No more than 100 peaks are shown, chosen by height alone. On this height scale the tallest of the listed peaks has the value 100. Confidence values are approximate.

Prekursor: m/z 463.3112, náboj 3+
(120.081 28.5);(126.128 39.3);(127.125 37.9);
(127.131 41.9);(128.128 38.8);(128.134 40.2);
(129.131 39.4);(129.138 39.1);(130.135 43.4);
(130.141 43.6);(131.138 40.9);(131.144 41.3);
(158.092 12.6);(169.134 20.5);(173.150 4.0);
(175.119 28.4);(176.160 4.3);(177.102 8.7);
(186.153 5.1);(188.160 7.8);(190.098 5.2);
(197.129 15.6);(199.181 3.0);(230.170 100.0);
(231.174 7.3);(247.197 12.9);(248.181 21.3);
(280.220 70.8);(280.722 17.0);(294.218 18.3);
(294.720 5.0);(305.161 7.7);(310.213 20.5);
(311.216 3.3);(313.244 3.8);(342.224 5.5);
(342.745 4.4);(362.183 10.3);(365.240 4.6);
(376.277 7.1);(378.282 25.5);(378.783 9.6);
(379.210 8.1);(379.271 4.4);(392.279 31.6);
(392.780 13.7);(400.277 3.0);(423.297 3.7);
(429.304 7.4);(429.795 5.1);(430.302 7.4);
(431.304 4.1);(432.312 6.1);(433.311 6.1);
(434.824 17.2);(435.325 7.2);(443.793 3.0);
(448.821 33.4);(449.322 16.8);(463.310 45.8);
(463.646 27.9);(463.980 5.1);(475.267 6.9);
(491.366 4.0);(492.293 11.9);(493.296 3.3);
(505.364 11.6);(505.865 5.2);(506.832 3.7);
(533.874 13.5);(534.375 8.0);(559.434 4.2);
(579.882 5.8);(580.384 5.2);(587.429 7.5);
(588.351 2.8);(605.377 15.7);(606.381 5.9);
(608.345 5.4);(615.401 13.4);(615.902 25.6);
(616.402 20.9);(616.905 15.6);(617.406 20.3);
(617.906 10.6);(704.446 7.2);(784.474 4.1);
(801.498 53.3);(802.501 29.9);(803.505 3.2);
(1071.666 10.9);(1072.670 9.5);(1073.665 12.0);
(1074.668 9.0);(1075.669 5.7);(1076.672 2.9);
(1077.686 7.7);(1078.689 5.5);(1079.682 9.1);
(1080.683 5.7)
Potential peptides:
1. [+229.1629]-K[+229.1629]PVLLGFR, probability 99%
Modifications: a TMT 6/10/11-plex tag on the N-terminus and a TMT 6/10/11-plex tag on K1; Molecular formula: C61[13C]8H116N14[15N]2O13; Precursor error: +0.1 ppm; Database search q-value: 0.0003; From protein: RCG53787 (Pdcd2l, A6JA87)
Matched peaks:
- 120.081: immonium F
- 126.128: reporter
- 127.125: reporter
- 127.131: reporter
- 128.128: reporter
- 128.134: reporter
- 129.131: reporter
- 129.138: reporter
- 130.135: reporter
- 130.141: reporter
- 131.138: reporter
- 131.144: reporter
- 158.092: y1-NH3
- 175.119: y1
- 230.170: cleaved tag
- 231.174: cleaved tag 13C
- 294.218: b1 2+
- 294.720: b1 2+ 13C
- 305.161: y2-NH3
- 310.213: int PVL
- 311.216: int PVL 13C
- 342.745: b2 2+
- 362.183: y3-NH3
- 379.210: y3
- 392.279: b3 2+
- 392.780: b3 2+ 13C
- 423.297: int PVLL
- 448.821: b4 2+
- 449.322: b4 2+ 13C
- 463.310: prec 3+
- 463.646: prec 3+ 13C
- 463.980: prec 3+ 13C2
- 475.267: y4-NH3
- 492.293: y4
- 493.296: y4 13C
- 505.364: b5 2+
- 505.865: b5 2+ 13C
- 533.874: b6 2+
- 534.375: b6 2+ 13C
- 559.434: a1
- 587.429: b1
- 588.351: y5-NH3
- 605.377: y5
- 606.381: y5 13C
- 704.446: y6
- 784.474: y7-NH3
- 801.498: y7
- 802.501: y7 13C
- 803.505: y7 13C2

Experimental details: The origin of the sample is Rattus norvegicus. Sample conditions: material: whole brain. Peptides were produced with trypsin as the protease. The instrument in this experiment was Orbitrap Fusion; ions were fragmented by HCD.